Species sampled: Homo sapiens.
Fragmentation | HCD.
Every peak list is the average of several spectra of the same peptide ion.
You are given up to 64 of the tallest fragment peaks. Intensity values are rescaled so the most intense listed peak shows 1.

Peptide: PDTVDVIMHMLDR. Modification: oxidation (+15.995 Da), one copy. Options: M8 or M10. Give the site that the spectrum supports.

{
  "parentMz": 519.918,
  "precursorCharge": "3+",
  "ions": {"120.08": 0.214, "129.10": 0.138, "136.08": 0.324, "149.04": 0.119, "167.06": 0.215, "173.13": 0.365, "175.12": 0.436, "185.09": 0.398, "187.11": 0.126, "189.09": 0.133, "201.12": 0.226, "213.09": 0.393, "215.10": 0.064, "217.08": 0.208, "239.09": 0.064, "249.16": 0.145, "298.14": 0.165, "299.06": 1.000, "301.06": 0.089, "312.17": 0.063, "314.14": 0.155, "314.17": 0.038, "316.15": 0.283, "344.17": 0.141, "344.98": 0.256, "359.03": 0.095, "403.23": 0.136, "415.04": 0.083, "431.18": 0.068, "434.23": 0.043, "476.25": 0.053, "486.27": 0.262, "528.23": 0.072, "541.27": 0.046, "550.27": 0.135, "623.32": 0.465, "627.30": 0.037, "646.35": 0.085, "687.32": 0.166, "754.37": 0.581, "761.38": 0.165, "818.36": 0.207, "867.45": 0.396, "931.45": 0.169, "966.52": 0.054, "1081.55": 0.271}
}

M10 bears the modification, and the peptide is PDTVDVIMHM(+15.99)LDR. y5++ at 344.17, y4 at 550.27 and y5 at 687.32: consistent with M10, not with M8.

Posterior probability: 0.99
Identified fragments: y6-CH4SO at 754.37; y5-CH4SO at 623.32; y1 at 175.12; a2 at 185.09; y7-CH4SO at 867.45; b2 at 213.09; DTV internal at 316.15; y9-CH4SO at 1081.55; y4-CH4SO at 486.27; y6 at 818.36; y7 at 931.45; y5 at 687.32; DTV-H2O internal at 298.14; b3 at 314.14; y5++ at 344.17; y3 at 403.23; y4 at 550.27; b5 at 528.23; DTVD internal at 431.18; y5-CH4SO++ at 312.17; y8-CH4SO at 966.52; VDV internal at 314.17; b6 at 627.30